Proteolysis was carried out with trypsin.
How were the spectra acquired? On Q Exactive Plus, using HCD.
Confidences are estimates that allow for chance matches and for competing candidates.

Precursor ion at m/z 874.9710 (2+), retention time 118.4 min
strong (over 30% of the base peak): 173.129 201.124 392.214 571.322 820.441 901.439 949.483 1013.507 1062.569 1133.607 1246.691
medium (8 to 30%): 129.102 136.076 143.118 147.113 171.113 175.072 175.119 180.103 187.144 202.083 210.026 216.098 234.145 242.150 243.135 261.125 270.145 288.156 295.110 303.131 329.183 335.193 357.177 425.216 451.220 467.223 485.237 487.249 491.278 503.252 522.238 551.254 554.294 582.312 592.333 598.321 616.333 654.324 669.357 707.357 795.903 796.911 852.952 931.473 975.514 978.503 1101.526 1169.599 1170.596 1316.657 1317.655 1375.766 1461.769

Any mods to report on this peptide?
No, there is none to report.

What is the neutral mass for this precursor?
1747.927 Da, from (m/z − 1.00728) × 2.

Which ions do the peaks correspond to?
ion	m/z
y1	147.113
y2	234.145
y3	335.193
y4	392.214
y5	491.278
y6	592.333
y7	707.357
y8	820.441
y9	949.483
y10	1062.569
y11	1133.607
y12	1246.691
y14	1461.769
b2	201.124
b3	288.156
b5	503.252
b6	616.333
y1-H2O	129.102
y9-H2O	931.473
b3-H2O	270.145
b4-H2O	357.177
b5-H2O	485.237
b6-H2O	598.321
b7-H2O	669.357
a2	173.129
SS internal	175.072
SQ internal	216.098
QL internal	242.150
LE internal	243.135
SSQ internal	303.131
SQL internal	329.183

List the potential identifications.
SLSSQLALELDTVGTSK
Estimated confidence: high, 99%

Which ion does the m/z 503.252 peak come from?
m/z: 503.252 | Ion: b5 | Description: the first 5 residues (SLSSQ), charge 1+

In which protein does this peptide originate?
Protein SON (Son, Q9QX47), residues 1621 to 1637.